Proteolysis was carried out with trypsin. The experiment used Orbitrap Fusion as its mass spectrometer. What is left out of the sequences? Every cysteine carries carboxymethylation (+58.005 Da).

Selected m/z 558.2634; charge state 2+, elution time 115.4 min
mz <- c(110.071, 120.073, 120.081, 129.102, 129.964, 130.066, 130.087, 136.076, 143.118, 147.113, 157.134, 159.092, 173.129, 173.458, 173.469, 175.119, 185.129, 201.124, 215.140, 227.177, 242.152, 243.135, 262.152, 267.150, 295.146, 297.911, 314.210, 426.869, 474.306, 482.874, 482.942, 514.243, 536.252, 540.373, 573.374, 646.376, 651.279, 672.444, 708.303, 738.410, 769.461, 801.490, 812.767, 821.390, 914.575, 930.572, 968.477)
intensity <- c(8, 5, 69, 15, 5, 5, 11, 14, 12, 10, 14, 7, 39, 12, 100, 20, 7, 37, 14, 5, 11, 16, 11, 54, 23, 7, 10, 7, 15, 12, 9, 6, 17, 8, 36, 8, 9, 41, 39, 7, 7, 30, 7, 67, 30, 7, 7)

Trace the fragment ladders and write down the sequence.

The neutral mass of the precursor (m/z 558.2634, 2+) is 1114.512 Da.

y series from the C-terminal end, starting value H2O + H+ (19.018):
y1 175.119: +156.101 = R
y2 262.152: +87.033 = S
y4 536.252: +274.100 = a gap that fits C(+58.01) + L/I, or H + H (order open)
y5 651.279: +115.027 = D
y6 708.303: +57.024 = G
y7 821.390: +113.087 = L/I
End of the y ladder to MH+: 294.13 = perhaps F + F

So far the sequence reads {294.13}LGD{274.100}SR, with masses in place of the unread parts. Any L could be I.

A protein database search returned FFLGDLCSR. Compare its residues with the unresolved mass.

294.13: FF, 294.137 by calculation
274.100: LC(cm), 274.099 by calculation
The peptide's calculated mass is 1114.512 Da.

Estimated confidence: very high
Explained peaks:
Imm-F	120.081
y1	175.119
y2	262.152
a2	267.150
b2	295.146
y4	536.252
y5	651.279
y6	708.303
y7	821.390